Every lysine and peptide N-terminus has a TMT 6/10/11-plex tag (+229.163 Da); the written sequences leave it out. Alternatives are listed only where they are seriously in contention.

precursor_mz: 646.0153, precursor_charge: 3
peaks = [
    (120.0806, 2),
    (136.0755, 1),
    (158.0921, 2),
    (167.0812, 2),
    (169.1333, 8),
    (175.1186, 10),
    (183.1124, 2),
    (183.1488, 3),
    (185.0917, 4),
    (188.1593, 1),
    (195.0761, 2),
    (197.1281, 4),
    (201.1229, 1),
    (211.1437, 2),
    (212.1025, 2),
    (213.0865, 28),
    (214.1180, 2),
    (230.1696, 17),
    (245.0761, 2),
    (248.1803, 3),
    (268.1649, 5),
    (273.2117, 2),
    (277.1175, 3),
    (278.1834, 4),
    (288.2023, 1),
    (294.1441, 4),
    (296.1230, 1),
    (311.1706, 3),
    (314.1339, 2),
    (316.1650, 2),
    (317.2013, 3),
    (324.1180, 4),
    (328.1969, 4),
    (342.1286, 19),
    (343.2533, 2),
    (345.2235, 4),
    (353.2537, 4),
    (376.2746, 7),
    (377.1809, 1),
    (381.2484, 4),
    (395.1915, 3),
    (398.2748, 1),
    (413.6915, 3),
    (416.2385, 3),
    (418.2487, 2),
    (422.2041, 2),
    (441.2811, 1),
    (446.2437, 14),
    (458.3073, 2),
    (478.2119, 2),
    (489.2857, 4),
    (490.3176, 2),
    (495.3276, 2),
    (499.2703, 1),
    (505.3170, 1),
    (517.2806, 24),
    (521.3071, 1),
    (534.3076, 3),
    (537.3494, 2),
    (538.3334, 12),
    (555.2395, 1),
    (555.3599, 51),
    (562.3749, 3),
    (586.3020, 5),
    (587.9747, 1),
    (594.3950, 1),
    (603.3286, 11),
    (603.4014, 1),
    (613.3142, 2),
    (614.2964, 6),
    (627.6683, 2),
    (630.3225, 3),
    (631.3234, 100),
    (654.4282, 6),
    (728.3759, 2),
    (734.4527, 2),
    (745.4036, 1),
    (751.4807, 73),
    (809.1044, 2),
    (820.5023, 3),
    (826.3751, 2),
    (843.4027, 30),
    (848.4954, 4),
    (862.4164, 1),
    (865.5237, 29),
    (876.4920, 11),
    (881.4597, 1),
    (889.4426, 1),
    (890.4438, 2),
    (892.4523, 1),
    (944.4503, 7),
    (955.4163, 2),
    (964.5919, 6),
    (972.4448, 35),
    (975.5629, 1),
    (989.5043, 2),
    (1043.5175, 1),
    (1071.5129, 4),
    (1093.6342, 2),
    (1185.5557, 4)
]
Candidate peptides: {"SEANPDEVNPVPLGIR": "99%"}
Modifications: only the fixed ones
Chemical formula: C81[13C]4H139N22[15N]O28
Calculated mass: 1935.0264 Da
Mass error: -1.2 ppm
Cleavages seen: 15 of 15
Protein match: Aminopeptidase (Dmel\CG11951, Q9VAM2)
Location: 736-751
Protein's organism: Drosophila melanogaster
Neutral mass: 1935.024 Da
Peaks accounted for:
m/z 158.0921: y1-NH3
m/z 169.1333: PV-CO internal
m/z 175.1186: y1
m/z 183.1488: PL-CO internal
m/z 185.0917: PD-CO internal
m/z 197.1281: PV internal
m/z 211.1437: PL internal
m/z 212.1025: NP internal
m/z 213.0865: PD internal
m/z 214.1180: VN internal
m/z 230.1696: cleaved tag
m/z 245.0761: DE internal
m/z 268.1649: PLG internal
m/z 278.1834: y5++
m/z 288.2023: y2
m/z 311.1706: VNP internal
m/z 317.2013: b1
m/z 324.1180: PDE-H2O internal
m/z 328.1969: y3-NH3
m/z 342.1286: PDE internal
m/z 345.2235: y3
m/z 381.2484: PLGI internal
m/z 418.2487: a2
m/z 441.2811: y4-NH3
m/z 446.2437: b2
m/z 458.3073: y4
m/z 489.2857: a3
m/z 499.2703: b3-H2O
m/z 517.2806: b3
m/z 538.3334: y5-NH3
m/z 555.2395: PDEVN internal
m/z 555.3599: y5
m/z 603.3286: a4
m/z 613.3142: b4-H2O
m/z 614.2964: b4-NH3
m/z 631.3234: b4
m/z 654.4282: y6
m/z 728.3759: b5
m/z 734.4527: y7-NH3
m/z 751.4807: y7
m/z 826.3751: b6-NH3
m/z 843.4027: b6
m/z 848.4954: y8-NH3
m/z 865.5237: y8
m/z 944.4503: a7
m/z 955.4163: b7-NH3
m/z 964.5919: y9
m/z 972.4448: b7
m/z 1043.5175: a8
m/z 1071.5129: b8
m/z 1093.6342: y10
m/z 1185.5557: b9

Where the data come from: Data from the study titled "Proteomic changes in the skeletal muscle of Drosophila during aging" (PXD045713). The specimen is from Drosophila melanogaster. Sample details: run type: fraction series; strain: w1118; material: thorax (skeletal muscle), male; mixed conditions: age 1 week and 8 weeks; fraction: 5. The protease here was trypsin. Spectra were recorded on Orbitrap Fusion using HCD fragmentation.